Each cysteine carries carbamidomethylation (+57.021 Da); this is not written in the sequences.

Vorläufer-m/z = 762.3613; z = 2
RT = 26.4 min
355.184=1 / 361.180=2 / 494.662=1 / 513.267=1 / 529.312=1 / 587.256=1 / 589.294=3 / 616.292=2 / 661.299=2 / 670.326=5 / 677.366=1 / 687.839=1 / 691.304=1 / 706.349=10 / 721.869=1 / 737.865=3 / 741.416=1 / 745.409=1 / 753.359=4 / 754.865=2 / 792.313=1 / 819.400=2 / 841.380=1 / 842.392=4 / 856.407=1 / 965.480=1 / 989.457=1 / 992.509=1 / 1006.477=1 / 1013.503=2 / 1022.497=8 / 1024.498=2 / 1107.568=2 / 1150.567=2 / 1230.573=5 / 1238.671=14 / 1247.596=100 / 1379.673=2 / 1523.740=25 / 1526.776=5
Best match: EFPQGFQTEVGER (0.98)
Mods: none
Molecular formula: C67H98N18O23
Matched intensity: 55%
Bonds covered: 6 of 12
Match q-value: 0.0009
Observed mass: 1522.708 Da
Order taken from the database: E1-F2, F6-T8, E9-V10, G11-R13
Matched peaks: y3 = 361.180; y5 = 589.294; y8 = 965.480; y9 = 1022.497; y10 = 1150.567; y11 = 1247.596; y11-NH3 = 1230.573; p-H2O++ = 753.359

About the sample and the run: This sample is of Phytophthora nicotianae origin. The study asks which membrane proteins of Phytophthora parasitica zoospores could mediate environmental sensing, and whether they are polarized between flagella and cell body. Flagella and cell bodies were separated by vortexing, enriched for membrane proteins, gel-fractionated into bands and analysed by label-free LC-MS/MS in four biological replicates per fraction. Experimental condition: material: zoospore flagella membrane fraction; time: zoospore stage; medium: V8 liquid medium, then 2% water agar for 7 days, zoospores released in water; extract: membrane-enriched (Mem-PER), SDS-PAGE gel band in-gel tryptic digest. The digesting enzyme was trypsin. Acquisition instrument: timsTOF Pro.